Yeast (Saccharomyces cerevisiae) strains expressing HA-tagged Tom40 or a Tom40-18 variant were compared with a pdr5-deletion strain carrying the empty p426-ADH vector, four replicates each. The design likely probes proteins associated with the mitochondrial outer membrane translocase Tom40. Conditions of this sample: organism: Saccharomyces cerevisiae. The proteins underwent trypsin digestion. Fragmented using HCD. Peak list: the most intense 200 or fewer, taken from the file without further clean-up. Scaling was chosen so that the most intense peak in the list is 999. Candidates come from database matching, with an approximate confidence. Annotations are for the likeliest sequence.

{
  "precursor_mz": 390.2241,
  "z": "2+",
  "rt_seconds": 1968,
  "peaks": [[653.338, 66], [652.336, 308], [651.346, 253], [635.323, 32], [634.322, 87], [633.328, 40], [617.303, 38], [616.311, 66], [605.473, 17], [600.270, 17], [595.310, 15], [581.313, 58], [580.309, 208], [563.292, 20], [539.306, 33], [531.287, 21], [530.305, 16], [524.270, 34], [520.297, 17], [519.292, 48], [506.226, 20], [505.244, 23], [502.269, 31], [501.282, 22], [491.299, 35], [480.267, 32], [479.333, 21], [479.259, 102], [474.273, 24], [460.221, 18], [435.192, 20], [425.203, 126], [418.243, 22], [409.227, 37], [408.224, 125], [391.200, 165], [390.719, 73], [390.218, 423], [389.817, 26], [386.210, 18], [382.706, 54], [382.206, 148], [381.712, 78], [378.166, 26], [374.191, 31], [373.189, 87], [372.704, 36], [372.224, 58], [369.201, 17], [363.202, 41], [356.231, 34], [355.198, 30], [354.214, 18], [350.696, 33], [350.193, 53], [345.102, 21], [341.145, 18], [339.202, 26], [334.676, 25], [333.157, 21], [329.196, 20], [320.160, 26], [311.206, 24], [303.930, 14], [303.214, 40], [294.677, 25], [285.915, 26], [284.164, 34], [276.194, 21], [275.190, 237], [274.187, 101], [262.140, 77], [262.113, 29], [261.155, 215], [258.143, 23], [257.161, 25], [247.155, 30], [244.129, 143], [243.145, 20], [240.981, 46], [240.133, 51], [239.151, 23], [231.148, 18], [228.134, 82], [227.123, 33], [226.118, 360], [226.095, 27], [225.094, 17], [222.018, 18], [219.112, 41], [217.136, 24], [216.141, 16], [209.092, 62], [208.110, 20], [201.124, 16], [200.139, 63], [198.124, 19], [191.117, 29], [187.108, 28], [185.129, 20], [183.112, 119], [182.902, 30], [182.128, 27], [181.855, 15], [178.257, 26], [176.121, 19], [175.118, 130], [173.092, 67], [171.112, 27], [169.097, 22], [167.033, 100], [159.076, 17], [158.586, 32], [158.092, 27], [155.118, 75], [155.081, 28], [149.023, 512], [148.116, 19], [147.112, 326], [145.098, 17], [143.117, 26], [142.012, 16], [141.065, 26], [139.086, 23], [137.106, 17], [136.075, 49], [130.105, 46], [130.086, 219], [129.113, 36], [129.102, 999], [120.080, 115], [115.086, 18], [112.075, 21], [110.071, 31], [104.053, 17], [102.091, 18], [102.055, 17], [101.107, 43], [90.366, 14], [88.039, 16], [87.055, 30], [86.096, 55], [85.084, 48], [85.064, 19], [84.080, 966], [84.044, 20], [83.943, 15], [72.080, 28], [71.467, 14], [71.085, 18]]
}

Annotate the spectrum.
84.08 [K-NH3 immonium], 85.08 [K-NH3 immonium 13C], 87.06 [N immonium], 101.11 [a1], 120.08 [F immonium], 129.10 [y1-H2O], 130.09 [y1-NH3], 130.11 [y1-H2O 13C], 147.11 [y1], 148.12 [y1 13C], 182.13 [b2-H2O], 183.11 [b2-NH3], 200.14 [b2], 240.13 [y4++], 243.15 [y2-H2O], 244.13 [y2-NH3], 261.16 [y2], 284.16 [b3-NH3], 320.16 [internal TAF], 333.16 [internal AFN], 354.21 [b4-H2O], 355.20 [b4-NH3], 372.22 [b4], 381.71 [precursor-NH3++], 391.20 [internal ATAF], 408.22 [y3], 409.23 [y3 13C], 479.26 [y4], 480.27 [y4 13C], 491.30 [a5], 501.28 [b5-H2O], 502.27 [b5-NH3], 519.29 [b5], 520.30 [b5 13C], 580.31 [y5], 581.31 [y5 13C], 616.31 [b6-NH3], 633.33 [b6], 634.32 [y6-NH3], 635.32 [y6-NH3 13C], 651.35 [y6]

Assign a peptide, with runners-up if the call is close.
KATAFNK
Certainty: 99%
Alternative assignments: nothing close

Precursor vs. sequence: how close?
From the calculated m/z, 390.2241, an error of -0.1 ppm follows.